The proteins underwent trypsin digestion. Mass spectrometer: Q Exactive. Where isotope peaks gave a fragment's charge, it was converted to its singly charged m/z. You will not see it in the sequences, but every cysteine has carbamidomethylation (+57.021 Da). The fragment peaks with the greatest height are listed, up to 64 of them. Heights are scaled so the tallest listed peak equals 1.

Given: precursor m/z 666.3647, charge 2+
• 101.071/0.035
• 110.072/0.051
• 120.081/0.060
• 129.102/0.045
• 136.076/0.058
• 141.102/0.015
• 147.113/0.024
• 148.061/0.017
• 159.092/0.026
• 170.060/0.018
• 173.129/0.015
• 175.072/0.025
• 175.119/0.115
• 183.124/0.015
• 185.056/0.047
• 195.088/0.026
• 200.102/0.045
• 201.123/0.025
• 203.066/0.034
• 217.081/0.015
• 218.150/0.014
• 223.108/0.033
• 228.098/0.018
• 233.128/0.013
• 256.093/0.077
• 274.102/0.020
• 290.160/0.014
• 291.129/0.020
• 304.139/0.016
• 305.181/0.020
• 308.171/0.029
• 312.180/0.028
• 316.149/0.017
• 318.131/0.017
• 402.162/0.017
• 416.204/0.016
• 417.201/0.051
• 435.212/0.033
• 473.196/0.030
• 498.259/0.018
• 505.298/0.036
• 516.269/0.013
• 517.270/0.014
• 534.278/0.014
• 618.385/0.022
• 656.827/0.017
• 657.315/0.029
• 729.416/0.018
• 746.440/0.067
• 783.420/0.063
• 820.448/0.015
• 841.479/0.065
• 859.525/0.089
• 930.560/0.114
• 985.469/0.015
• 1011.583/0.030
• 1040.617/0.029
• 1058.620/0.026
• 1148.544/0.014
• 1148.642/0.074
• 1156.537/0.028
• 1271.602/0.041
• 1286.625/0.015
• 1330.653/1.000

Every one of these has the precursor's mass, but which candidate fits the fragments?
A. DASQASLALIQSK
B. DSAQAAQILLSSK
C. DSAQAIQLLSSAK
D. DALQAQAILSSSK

Option C. Ion types: b and y; matched: 7 for A, 8 for B, 13 for C and 1 for D.

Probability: 99%
Peak identities: 147.113: y1, 218.150: y2, 305.181: y3, 505.298: y5, 618.385: y6, 746.440: y7, 859.525: y8, 930.560: y9, 1058.620: y10, 203.066: b2, 274.102: b3, 402.162: b4, 473.196: b5, 129.102: y1-18, 201.123: y2-17, 729.416: y7-17, 1040.617: y10-18, 185.056: b2-18, 256.093: b3-18, 175.072: a2, 101.071: immonium Q